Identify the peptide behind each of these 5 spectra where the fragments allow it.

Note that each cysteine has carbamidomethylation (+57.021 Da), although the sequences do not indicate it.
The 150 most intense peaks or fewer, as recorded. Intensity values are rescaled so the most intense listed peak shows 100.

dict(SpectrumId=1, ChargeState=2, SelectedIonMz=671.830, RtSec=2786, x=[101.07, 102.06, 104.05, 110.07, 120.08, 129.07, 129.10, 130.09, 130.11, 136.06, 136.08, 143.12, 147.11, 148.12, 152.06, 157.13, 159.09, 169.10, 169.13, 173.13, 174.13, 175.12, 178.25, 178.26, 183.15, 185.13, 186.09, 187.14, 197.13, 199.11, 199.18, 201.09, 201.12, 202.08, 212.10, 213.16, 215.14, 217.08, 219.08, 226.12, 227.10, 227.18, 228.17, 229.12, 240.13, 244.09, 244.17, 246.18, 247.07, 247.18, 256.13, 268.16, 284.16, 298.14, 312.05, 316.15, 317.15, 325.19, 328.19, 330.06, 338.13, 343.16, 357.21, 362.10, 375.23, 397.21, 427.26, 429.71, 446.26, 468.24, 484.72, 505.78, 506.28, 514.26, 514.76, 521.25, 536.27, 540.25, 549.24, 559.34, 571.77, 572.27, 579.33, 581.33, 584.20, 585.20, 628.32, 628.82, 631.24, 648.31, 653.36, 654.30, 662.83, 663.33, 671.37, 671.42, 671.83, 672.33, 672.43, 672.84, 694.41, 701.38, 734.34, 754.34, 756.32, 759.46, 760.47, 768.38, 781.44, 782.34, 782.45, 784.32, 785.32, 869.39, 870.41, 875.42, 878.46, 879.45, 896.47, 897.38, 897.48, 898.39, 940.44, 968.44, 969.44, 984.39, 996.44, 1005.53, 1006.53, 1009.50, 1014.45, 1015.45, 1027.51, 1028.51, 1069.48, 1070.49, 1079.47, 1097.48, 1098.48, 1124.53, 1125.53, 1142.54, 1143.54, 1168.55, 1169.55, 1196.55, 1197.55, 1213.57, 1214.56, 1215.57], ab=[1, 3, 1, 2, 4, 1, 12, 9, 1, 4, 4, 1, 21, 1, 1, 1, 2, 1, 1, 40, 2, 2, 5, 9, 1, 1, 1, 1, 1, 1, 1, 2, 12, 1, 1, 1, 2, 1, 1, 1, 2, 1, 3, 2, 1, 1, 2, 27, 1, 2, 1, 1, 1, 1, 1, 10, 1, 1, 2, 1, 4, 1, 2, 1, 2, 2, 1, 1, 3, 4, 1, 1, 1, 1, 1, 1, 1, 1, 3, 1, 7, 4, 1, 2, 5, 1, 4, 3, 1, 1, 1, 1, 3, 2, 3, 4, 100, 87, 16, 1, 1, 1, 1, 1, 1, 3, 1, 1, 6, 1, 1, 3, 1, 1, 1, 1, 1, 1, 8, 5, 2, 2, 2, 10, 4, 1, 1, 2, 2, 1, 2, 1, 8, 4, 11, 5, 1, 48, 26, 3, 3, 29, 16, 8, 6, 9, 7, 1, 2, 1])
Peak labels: nothing assigned
Best hit: unknown

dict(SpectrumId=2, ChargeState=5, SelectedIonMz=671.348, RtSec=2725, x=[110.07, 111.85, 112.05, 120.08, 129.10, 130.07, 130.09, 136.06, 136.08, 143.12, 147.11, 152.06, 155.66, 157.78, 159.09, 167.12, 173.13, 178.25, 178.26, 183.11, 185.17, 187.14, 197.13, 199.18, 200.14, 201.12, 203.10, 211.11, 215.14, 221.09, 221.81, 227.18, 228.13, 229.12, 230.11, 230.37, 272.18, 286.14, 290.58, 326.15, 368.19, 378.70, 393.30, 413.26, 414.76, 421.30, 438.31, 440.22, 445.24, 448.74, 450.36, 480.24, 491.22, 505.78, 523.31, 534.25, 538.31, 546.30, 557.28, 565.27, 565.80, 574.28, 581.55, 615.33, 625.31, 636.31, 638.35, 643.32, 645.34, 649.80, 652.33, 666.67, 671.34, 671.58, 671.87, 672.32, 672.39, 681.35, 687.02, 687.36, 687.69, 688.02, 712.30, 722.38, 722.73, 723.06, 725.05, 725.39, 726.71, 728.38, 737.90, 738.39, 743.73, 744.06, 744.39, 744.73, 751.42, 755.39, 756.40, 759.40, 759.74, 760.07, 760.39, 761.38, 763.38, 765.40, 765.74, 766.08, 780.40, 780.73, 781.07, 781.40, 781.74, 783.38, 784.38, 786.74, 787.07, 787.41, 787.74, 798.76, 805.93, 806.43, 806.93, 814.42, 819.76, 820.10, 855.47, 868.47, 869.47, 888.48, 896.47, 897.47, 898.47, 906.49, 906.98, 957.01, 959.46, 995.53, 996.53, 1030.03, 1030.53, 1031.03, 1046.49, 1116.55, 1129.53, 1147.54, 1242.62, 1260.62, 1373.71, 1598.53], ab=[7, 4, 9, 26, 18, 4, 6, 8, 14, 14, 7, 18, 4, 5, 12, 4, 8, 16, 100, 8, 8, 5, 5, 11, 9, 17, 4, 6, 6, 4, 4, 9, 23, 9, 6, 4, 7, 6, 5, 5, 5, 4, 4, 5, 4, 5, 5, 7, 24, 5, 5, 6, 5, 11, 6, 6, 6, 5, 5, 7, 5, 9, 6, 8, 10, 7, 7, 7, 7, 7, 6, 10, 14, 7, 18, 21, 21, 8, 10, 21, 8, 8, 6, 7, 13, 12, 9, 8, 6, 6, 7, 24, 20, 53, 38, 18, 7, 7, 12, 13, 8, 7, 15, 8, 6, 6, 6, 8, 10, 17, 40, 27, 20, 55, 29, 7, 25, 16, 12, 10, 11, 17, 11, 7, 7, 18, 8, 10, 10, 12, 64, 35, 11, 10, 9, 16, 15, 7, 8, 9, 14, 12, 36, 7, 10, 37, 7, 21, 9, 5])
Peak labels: 147.11 [y1 +K] | 445.24 [y5] | 760.39 [y8 +TVD] | 888.48 [y9 +K] | 645.34 [y13(2+)] | 805.93 [y16(2+) +HAI] | 855.47 [y17(2+) +V] | 1030.03 [y20(2+) +M[+15.9949]TT] | 687.02 [y20(3+)] | 743.73 [y22(3+) +GL] | 786.74 [y23(3+) +E] | 819.76 [y24(3+) +V] | 783.38 [b7] | 896.47 [b8 +I] | 448.74 [b8(2+)] | 995.53 [b9 +V] | 129.10 [y1-H2O] | 130.09 [y1-NH3] | 440.22 [b8-NH3(2+)] | 763.38 [b14-NH3(2+)] | 185.17 [a2] | 755.39 [a7] | 868.47 [a8] | 286.14 [internal VEG] | 110.07 [immonium H] | 120.08 [immonium F] | 687.36 [y20(3+) 13C] | 687.69 [y20(3+) 13C2] | 688.02 [y20(3+) 13C3] | 744.06 [y22(3+) 13C] | 744.39 [y22(3+) 13C2] | 744.73 [y22(3+) 13C3] | 784.38 [b7 13C] | 806.43 [y16(2+) 13C] | 806.93 [y16(2+) 13C2] | 820.10 [y24(3+) 13C] | 869.47 [a8 13C] | 897.47 [b8 13C] | 898.47 [b8 13C2] | 996.53 [b9 13C] | 1030.53 [y20(2+) 13C]
Best hit: VIHDNFGIVEGLM[+15.9949]TTVHAITATQKTVDGPSGK, probability 0.40

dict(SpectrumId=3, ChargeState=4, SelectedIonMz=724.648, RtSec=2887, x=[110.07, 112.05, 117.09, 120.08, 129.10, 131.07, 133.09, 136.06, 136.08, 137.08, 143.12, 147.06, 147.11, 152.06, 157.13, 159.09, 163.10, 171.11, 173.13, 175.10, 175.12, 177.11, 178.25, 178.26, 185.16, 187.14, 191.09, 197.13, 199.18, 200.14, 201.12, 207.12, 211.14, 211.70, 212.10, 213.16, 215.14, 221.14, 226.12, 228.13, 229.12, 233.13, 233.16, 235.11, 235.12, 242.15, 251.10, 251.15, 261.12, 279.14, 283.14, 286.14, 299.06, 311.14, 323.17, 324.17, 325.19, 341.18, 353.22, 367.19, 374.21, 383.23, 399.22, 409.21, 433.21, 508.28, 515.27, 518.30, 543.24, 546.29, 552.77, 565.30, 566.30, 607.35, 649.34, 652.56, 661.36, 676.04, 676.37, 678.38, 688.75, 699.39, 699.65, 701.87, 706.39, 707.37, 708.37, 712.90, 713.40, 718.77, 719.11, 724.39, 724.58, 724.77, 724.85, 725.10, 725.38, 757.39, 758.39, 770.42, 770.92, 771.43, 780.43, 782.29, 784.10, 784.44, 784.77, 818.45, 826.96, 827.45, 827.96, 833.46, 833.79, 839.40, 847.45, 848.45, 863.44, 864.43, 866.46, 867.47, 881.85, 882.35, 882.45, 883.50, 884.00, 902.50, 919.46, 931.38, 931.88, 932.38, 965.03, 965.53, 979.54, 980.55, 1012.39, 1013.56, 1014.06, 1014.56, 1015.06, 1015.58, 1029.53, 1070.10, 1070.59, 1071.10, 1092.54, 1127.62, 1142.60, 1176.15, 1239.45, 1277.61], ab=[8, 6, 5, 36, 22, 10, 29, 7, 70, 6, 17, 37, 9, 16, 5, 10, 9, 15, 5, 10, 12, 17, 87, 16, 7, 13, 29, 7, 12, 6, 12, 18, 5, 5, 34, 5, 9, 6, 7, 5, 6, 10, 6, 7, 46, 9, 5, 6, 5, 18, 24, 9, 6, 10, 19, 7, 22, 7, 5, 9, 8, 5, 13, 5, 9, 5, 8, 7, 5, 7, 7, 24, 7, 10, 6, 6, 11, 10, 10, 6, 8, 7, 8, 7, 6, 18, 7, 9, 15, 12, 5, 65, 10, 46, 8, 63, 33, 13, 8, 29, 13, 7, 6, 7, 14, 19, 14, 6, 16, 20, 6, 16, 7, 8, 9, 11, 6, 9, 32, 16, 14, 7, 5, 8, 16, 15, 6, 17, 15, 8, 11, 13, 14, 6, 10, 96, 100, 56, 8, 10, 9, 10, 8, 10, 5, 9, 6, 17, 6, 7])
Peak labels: 175.12 [y1 +R] | 902.50 [y8] | 1015.58 [y9 +I] | 712.90 [y13(2+)] | 770.42 [y14(2+) +D] | 826.96 [y15(2+) +I] | 883.50 [y16(2+) +L] | 965.03 [y17(2+) +Y] | 1013.56 [y18(2+) +P] | 676.04 [y18(3+)] | 1070.10 [y19(2+) +L] | 784.10 [y21(3+) +PN] | 171.11 [b2 +LG] | 399.22 [b4 +LD] | 546.29 [b5 +F] | 757.39 [b7 +PN] | 143.12 [a2] | 518.30 [a5] | 286.14 [internal GLD] | 325.19 [internal PNL] | 374.21 [internal LPY] | 433.21 [internal GLDF] | 110.07 [immonium H] | 120.08 [immonium F] | 136.08 [immonium Y] | 137.08 [immonium Y 13C] | 676.37 [y18(3+) 13C] | 713.40 [y13(2+) 13C] | 758.39 [b7 13C] | 770.92 [y14(2+) 13C] | 784.44 [y21(3+) 13C] | 784.77 [y21(3+) 13C2] | 827.45 [y15(2+) 13C] | 827.96 [y15(2+) 13C2] | 884.00 [y16(2+) 13C] | 965.53 [y17(2+) 13C] | 1014.06 [y18(2+) 13C] | 1014.56 [y18(2+) 13C2] | 1015.06 [y18(2+) 13C3] | 1070.59 [y19(2+) 13C] | 1071.10 [y19(2+) 13C2]
Best hit: LGLDFPNLPYLIDGAH[+15.9949]KITQSNAILR, probability 0.70

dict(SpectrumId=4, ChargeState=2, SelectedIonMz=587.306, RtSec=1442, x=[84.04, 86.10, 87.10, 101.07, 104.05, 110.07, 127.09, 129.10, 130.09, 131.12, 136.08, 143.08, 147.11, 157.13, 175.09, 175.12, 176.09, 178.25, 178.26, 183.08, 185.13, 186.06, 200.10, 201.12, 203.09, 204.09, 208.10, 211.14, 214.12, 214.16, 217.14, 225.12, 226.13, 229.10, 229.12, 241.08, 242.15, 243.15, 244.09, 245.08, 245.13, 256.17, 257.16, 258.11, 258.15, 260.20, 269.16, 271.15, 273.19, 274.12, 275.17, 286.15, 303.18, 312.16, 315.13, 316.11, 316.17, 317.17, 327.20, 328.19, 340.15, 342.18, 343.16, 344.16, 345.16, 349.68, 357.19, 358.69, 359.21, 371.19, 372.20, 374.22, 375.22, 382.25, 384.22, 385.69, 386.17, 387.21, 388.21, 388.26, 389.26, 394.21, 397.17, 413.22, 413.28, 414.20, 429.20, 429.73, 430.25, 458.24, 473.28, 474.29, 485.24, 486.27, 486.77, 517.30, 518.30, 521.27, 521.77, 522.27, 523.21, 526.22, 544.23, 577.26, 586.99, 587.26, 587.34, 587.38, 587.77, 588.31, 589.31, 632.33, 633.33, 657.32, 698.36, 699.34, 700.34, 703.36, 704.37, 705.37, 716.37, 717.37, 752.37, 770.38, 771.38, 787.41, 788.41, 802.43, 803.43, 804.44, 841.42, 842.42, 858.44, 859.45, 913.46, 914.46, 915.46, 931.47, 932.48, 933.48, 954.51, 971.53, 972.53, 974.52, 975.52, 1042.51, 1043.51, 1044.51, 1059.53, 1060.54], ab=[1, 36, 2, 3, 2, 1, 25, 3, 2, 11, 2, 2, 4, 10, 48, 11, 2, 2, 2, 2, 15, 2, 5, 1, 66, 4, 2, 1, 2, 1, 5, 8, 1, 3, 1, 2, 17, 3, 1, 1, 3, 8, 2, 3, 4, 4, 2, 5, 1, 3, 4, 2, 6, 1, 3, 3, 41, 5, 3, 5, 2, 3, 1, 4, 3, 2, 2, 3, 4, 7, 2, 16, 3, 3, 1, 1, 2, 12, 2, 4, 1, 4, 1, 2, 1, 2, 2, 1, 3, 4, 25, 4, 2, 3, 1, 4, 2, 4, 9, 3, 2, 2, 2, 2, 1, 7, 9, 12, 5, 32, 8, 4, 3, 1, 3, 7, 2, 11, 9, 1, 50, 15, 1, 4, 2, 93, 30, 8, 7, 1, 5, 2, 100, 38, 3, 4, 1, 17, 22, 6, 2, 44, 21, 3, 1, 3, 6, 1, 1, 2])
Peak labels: 175.12 [y1 +R] | 303.18 [y2 +Q] | 374.22 [y3 +A] | 473.28 [y4 +V] | 716.37 [y6 +QD] | 358.69 [y6(2+)] | 787.41 [y7 +A] | 394.21 [y7(2+)] | 858.44 [y8 +A] | 429.73 [y8(2+)] | 971.53 [y9 +L] | 486.27 [y9(2+)] | 203.09 [b2 +AM] | 316.17 [b3 +L] | 387.21 [b4 +A] | 458.24 [b5 +A] | 286.15 [y2-NH3] | 357.19 [y3-NH3] | 698.36 [y6-H2O] | 699.34 [y6-NH3] | 349.68 [y6-H2O(2+)] | 770.38 [y7-NH3] | 385.69 [y7-NH3(2+)] | 841.42 [y8-NH3] | 954.51 [y9-NH3] | 175.09 [a2] | 359.21 [a4] | 430.25 [a5] | 143.08 [internal AA] | 157.13 [internal LA-CO] | 185.13 [internal LA] | 200.10 [internal AQ] | 217.14 [internal ML-CO] | 244.09 [internal QD] | 245.13 [internal ML] | 256.17 [internal LAA] | 315.13 [internal AQD] | 343.16 [internal QDV] | 384.22 [internal LAAQ] | 386.17 [internal AAQD] | 414.20 [internal AQDV] | 84.04 [immonium Q-NH3] | 86.10 [immonium L/I] | 101.07 [immonium Q] | 104.05 [immonium M] | 87.10 [immonium L/I 13C] | 176.09 [a2 13C] | 204.09 [b2 13C] | 317.17 [b3 13C] | 375.22 [y3 13C] | 388.21 [b4 13C] | 474.29 [y4 13C] | 486.77 [y9(2+) 13C] | 700.34 [y6-NH3 13C] | 717.37 [y6 13C] | 771.38 [y7-NH3 13C] | 788.41 [y7 13C] | 842.42 [y8-NH3 13C] | 859.45 [y8 13C] | 972.53 [y9 13C]
Best hit: AMLAAQDVAQR, probability 0.99
Elemental formula: C48H84N16O16S; Explained intensity: 66%; Termini: one end was not made by the enzyme

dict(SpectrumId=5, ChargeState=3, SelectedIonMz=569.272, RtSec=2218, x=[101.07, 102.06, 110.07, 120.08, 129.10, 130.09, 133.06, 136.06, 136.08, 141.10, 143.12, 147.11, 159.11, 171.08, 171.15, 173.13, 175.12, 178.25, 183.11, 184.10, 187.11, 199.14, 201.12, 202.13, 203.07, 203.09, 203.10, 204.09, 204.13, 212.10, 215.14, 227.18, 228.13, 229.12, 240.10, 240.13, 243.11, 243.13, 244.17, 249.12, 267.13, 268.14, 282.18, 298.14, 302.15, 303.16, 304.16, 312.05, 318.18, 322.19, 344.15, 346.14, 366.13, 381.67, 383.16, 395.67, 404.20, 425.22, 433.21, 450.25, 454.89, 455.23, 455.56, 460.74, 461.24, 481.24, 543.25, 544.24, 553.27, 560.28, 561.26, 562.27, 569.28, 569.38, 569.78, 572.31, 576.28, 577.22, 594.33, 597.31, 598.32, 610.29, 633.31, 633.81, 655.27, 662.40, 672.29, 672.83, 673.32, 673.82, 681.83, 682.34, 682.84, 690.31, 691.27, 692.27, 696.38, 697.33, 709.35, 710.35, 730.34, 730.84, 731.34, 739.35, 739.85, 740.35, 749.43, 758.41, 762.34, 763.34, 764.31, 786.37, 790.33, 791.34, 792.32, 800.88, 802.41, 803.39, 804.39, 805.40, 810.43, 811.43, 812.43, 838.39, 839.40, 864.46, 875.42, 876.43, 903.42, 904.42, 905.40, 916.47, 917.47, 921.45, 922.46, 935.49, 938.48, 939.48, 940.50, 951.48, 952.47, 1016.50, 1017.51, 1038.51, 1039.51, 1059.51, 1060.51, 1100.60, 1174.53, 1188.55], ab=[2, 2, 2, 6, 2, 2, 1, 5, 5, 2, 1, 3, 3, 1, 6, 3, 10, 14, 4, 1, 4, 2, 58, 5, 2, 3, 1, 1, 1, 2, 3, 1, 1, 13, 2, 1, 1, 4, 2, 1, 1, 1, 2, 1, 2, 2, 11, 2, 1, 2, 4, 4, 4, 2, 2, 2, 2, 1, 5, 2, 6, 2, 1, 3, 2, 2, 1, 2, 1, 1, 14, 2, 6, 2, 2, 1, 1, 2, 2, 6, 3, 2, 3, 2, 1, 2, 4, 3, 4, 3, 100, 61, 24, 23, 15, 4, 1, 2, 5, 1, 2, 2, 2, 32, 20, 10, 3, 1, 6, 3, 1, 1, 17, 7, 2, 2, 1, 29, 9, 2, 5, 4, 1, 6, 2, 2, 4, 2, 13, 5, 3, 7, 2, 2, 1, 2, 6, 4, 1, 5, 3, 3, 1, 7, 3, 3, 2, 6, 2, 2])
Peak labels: nothing assigned
Best hit: no confident match

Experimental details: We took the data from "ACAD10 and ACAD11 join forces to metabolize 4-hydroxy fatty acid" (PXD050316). Sample: Homo sapiens. The study examines how ACAD10 and ACAD11 metabolize 4-hydroxy fatty acids and how ACAD10 is internally cleaved during maturation. This dataset contains proteomic analysis of HA-tagged ACAD10 pulled down from HepG2 cells, used to map the internal cleavage site of ACAD10 by searching with trypsin or GluC (semi-specific) digestion settings. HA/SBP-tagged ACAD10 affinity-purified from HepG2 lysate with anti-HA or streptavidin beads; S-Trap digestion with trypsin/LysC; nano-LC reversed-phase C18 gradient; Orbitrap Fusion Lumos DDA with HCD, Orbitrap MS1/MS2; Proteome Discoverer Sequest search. Sample conditions: material: cell lysate affinity pull-down; extract: anti-HA pull-down. Proteins were subjected to digestion with trypsin. The measurements used Orbitrap Fusion Lumos as the mass spectrometer and HCD for fragmentation.